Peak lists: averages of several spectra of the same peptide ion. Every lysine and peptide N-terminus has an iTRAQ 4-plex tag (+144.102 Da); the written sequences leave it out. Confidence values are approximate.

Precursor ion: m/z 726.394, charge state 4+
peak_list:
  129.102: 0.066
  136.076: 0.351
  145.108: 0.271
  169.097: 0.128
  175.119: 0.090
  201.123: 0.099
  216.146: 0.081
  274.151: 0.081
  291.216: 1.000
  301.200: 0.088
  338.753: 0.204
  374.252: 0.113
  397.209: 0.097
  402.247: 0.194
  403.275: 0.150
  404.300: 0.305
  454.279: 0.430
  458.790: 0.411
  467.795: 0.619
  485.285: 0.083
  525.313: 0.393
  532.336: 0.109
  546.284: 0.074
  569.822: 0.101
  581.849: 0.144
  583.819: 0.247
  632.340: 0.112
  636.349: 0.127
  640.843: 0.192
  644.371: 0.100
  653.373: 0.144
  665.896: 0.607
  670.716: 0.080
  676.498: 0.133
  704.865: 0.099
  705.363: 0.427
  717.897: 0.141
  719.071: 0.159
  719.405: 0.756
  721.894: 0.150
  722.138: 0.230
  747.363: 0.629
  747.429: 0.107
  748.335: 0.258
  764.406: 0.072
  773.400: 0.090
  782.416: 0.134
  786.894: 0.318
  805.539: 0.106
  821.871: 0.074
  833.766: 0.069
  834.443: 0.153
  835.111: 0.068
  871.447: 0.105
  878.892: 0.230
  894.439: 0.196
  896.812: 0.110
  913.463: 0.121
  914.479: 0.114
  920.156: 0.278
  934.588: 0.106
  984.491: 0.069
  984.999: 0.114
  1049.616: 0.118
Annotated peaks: [(291.22, "y1+ +K"), (404.30, "y2+ +L"), (676.50, "y3+ +K"), (338.75, "y3++"), (805.54, "y4+ +E"), (403.28, "y4++"), (934.59, "y5+ +E"), (467.80, "y5++"), (1049.62, "y6+ +D"), (525.31, "y6++"), (581.85, "y7++ +I"), (665.90, "y9++ +PA"), (747.43, "y10++ +Y"), (719.41, "y14+++"), (834.44, "y17+++ +TED"), (216.15, "b1+ +A"), (402.25, "b3+ +SV"), (632.34, "b5+ +TE"), (747.36, "b6+ +D"), (894.44, "b7+ +F"), (583.82, "b8++ +K"), (640.84, "b9++ +N"), (705.36, "b10++ +E"), (786.89, "b11++ +Y"), (985.00, "b15++"), (833.77, "b18+++ +EEK"), (871.45, "b19+++ +L"), (458.79, "y5-H2O++"), (485.29, "b4-H2O+"), (374.25, "a3+"), (721.89, "precursor-H2O++++"), (722.14, "precursor-NH3++++"), (169.10, "int. PA"), (201.12, "int. VT"), (397.21, "int. PAID"), (644.37, "int. EEKL"), (136.08, "imm(Y)"), (145.11, "tag ion")]
Putative IDs:
1) ASVTEDFKNEYPAIDEEKLK, probability 99%
Mods: only the fixed ones; Molecular formula: C119[13C]12H208N28[15N]4O41; Explained intensity: 74%; Order not fixed by the main ion series: S2-V3, T4-E5, P12-A13

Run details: Organism: Plasmodium falciparum. Ions fragmented via HCD.